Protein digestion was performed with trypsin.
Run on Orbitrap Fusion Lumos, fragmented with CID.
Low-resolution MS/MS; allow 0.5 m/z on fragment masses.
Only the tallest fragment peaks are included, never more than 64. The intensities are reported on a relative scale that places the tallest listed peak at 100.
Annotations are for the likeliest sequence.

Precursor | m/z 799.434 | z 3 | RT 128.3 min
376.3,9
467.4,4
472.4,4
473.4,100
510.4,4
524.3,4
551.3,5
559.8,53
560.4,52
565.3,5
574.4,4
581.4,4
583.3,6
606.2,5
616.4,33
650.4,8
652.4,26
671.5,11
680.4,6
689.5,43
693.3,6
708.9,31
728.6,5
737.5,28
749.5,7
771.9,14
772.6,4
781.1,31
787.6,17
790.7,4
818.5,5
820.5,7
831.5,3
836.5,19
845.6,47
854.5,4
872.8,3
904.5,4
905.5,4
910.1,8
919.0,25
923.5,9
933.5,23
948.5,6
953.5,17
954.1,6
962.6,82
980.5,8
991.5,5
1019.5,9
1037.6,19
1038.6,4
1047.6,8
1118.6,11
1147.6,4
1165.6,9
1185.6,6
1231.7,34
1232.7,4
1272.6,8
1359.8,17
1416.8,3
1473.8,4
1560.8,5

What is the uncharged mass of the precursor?
(m/z − 1.00728) × 3 = 2395.280 Da.

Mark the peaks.
* 376.3 = y1+ +K(+229.16)
* 473.4 = y2+ +P
* 560.4 = y3+ +S
* 689.5 = y4+ +E
* 836.5 = y5+ +F
* 923.5 = y6+ +S
* 980.5 = y7+ +G
* 1037.6 = y8+ +G
* 1165.6 = y9+ +Q
* 583.3 = y9++
* 581.4 = b3+ +(+229.16)-TYS
* 652.4 = b4+ +A
* 749.5 = b5+ +P
* 820.5 = b6+ +A
* 933.5 = b7+ +I
* 1047.6 = b8+ +N
* 1118.6 = b9+ +A
* 559.8 = b9++
* 1231.7 = b10+ +I
* 616.4 = b10++
* 1359.8 = b11+ +Q
* 680.4 = b11++
* 1416.8 = b12+ +G
* 708.9 = b12++
* 1473.8 = b13+ +G
* 737.5 = b13++
* 1560.8 = b14+ +S
* 781.1 = b14++
* 854.5 = b15++ +F
* 919.0 = b16++ +E
* 962.6 = b17++ +S
* 818.5 = y5-H2O+
* 1019.5 = y8-H2O+
* 1147.6 = y9-H2O+
* 574.4 = y9-H2O++
* 728.6 = b13-H2O++
* 771.9 = b14-H2O++
* 845.6 = b15-H2O++
* 910.1 = b16-H2O++
* 953.5 = b17-H2O++
* 671.5 = y4-H2O+ or b11-H2O++
* 1038.6 = y8+ 13C
* 1232.7 = b10+ 13C

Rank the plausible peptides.
(+229.16)-TYSAPAINAIQGGSFESPK(+229.16) 0.99

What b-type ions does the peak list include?
b3, b4, b5, b6, b7, b8, b9, b10, b11, b12, b13, b14, b15, b16 and b17.

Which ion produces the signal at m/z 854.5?
Ion: b15++. m/z: 854.5. Corresponds to the first 15 residues (TYSAPAINAIQGGSF), charge 2+.

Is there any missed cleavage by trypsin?
Zero missed sites.